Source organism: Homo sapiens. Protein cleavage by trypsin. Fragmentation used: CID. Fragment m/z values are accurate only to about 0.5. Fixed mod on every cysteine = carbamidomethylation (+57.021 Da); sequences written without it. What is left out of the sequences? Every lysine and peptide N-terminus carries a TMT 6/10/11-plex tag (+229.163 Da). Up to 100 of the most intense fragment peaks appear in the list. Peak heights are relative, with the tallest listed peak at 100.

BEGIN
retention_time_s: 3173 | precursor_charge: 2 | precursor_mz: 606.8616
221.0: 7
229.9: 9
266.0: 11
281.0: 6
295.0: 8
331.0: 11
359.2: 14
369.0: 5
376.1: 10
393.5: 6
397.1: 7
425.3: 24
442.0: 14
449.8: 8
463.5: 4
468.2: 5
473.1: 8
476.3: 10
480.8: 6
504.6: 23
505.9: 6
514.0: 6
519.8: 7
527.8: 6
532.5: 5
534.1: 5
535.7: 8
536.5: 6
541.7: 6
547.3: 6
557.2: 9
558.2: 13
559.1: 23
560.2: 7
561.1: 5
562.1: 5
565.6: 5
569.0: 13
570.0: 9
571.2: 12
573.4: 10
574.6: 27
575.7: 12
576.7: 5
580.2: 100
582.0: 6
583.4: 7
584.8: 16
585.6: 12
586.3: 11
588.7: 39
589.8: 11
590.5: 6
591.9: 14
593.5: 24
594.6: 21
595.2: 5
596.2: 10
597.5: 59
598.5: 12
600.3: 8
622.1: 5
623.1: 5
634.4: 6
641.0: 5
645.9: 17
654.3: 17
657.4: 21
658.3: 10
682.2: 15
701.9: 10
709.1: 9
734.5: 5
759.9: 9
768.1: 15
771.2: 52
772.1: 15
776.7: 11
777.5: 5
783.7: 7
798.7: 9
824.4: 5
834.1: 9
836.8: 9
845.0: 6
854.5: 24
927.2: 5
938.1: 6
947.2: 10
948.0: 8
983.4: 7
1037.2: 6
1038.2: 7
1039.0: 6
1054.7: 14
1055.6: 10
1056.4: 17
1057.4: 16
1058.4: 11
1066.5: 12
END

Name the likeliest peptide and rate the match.
  EAEVLPGLR | secure, 99%

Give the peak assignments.
mz,ion
331.0,a1
359.2,b1
442.0,y4
559.1,b3
560.2,b3 M+1
597.5,precursor-18(2+)
654.3,y6
771.2,b5
772.1,b5 M+1
854.5,y8

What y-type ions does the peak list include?
y4, y6 and y8.

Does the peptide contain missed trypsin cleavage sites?
None present.